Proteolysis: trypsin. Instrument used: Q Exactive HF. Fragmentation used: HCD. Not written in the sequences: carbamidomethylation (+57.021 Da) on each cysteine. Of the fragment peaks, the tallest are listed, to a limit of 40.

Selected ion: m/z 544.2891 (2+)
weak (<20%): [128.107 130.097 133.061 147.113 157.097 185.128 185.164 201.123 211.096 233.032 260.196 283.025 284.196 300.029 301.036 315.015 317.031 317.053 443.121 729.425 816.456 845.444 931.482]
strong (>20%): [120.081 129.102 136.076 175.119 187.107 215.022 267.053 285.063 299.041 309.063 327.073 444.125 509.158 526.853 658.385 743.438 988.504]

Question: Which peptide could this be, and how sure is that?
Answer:
  VGDSALQLER (0.99)

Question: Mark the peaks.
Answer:
mz,ion
988.504,y9
175.119,y1
658.385,y5
129.102,a2
157.097,b2
729.425,y6
816.456,y7
931.482,y8

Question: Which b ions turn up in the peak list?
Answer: b2.